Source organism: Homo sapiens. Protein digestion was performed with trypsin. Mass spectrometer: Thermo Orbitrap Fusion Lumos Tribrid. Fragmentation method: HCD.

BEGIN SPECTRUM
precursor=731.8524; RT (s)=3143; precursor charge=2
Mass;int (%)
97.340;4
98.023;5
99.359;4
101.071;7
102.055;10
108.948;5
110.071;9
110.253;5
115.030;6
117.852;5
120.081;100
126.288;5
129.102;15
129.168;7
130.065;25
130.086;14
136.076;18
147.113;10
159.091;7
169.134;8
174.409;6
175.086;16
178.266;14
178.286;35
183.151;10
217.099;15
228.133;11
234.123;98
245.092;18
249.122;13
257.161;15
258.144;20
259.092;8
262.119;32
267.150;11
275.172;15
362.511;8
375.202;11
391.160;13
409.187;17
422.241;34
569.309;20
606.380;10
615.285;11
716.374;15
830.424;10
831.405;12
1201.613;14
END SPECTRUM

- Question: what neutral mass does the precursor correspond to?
  1461.690 Da, from (m/z − 1.00728) × 2.

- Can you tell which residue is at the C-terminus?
  Lysine, K.

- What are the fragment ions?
  120.08 imm. F | 234.12 a2 | 422.24 y3 | 262.12 b2 | 569.31 y4 | 258.14 y2-NH3 | 245.09 b2-NH3 | 409.19 internal NFF | 716.37 y5 | 129.10 y1-H2O | 275.17 y2 | 257.16 y2-H2O | 130.09 y1-NH3 | 391.16 b3 | 375.20 internal LNF | 228.13 internal LN | 147.11 y1 | 102.06 imm. E | 830.42 y6 | 259.09 internal EE | 101.07 imm. Q

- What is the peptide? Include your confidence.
  NFEELNFFFQK
Match confidence: 99%

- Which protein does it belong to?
  UDP-N-acetylhexosamine pyrophosphorylase (UAP1, Q16222), residues 41 to 51.

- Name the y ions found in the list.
  y1, y2, y3, y4, y5 and y6.